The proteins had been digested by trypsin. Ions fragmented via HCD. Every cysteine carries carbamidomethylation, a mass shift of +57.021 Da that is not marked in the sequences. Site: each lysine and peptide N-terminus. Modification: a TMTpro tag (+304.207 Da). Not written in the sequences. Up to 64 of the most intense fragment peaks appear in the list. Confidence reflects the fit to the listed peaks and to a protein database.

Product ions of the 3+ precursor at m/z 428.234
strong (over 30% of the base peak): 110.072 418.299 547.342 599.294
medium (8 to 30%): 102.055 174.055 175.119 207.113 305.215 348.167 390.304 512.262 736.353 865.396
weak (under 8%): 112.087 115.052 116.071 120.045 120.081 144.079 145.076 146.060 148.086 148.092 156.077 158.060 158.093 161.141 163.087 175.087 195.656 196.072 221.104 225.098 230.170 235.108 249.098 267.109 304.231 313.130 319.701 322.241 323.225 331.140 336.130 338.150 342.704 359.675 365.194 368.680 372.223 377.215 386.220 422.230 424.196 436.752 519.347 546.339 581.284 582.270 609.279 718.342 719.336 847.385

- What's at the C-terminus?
  Residue: arginine (R).

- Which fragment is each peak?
  - E immonium, 102.055
- H immonium, 110.072
- R-NH3 immonium, 112.087
- F immonium, 120.081
- y1-NH3, 158.093
- y1, 175.119
- SF-CO internal, 207.113
- HS internal, 225.098
- SF internal, 235.108
- EH-H2O internal, 249.098
- EH internal, 267.109
- whole tag, 305.215
- FW[+3.9949] internal, 338.150
- b3(2+), 342.704
- y2-NH3, 348.167
- y5-H2O(2+), 359.675
- y2, 365.194
- y5(2+), 368.680
- b4-H2O(2+), 377.215
- b4(2+), 386.220
- a1, 390.304
- b1, 418.299
- prec-H2O(3+), 422.230
- y6-H2O(2+), 424.196
- y3, 512.262
- a2, 519.347
- b2, 547.342
- y4-H2O, 581.284
- y4-NH3, 582.270
- y4, 599.294
- y5-H2O, 718.342
- y5, 736.353
- y6-H2O, 847.385
- y6, 865.396

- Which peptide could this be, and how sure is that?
  * IEHSFW[+3.9949]R - highly likely, 90%

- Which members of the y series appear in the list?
  y1, y2, y3, y4, y5 and y6.

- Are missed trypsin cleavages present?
  There are none.

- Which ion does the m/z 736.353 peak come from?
  mz=736.353; ion=y5; description=the last 5 residues (HSFWR), charge 1+